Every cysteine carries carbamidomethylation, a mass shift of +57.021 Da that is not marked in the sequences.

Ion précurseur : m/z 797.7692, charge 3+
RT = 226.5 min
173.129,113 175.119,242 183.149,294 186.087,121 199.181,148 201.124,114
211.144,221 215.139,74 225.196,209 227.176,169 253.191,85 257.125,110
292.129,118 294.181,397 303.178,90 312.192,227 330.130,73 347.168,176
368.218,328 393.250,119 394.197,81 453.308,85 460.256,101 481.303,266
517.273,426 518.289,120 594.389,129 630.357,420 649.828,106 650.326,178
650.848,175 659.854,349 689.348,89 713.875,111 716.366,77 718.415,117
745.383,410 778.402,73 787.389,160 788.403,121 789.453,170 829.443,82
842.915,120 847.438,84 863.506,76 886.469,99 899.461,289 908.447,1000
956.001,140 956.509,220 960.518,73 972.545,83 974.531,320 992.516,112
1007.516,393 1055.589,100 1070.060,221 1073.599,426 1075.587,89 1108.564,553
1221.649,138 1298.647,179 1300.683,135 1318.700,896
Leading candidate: LLYQSLAGQVPLTVYDLGLGDR [almost certain]
Elemental formula: C109H175N27O33
Bond coverage: 15 of 21
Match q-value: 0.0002
Observed mass: 2390.286 Da
Order not shown by the fragments: Y3-L6, G8-Q9, G20-D21
Ion assignments:
173.129,113[int(SL-CO)] 175.119,242[y1] 183.149,294[int(PL-CO)] 186.087,121[int(GQ)] 199.181,148[a2] 201.124,114[int(SL)]
211.144,221[int(PL)] 215.139,74[int(LT)] 225.196,209[?] 227.176,169[b2] 253.191,85[?] 257.125,110[int(AGQ)]
292.129,118[int(YQ)] 294.181,397[int(PLT-H2O)] 303.178,90[?] 312.192,227[int(PLT)] 330.130,73[?] 347.168,176[y3]
368.218,328[?] 393.250,119[?] 394.197,81[?] 453.308,85[?] 460.256,101[y4] 481.303,266[?]
517.273,426[y5] 518.289,120[?] 594.389,129[?] 630.357,420[y6] 649.828,106[?] 650.326,178[?]
650.848,175[y12-H2O²⁺] 659.854,349[y12²⁺] 689.348,89[int(PLTVYD)] 713.875,111[?] 716.366,77[?] 718.415,117[b6]
745.383,410[y7] 778.402,73[?] 787.389,160[?] 788.403,121[?] 789.453,170[b7] 829.443,82[b8-NH3]
842.915,120[?] 847.438,84[?] 863.506,76[?] 886.469,99[?] 899.461,289[?] 908.447,1000[y8]
956.001,140[?] 956.509,220[?] 960.518,73[?] 972.545,83[?] 974.531,320[b9] 992.516,112[?]
1007.516,393[y9] 1055.589,100[b10-H2O] 1070.060,221[?] 1073.599,426[b10] 1075.587,89[?] 1108.564,553[y10]
1221.649,138[y11] 1298.647,179[?] 1300.683,135[y12-H2O] 1318.700,896[y12]

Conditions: Experimental condition: organism: Synechococcus; treatment: cyanophage infection. Digestion enzyme: trypsin. The fragmentation method was HCD, and the measurements were made on Q Exactive.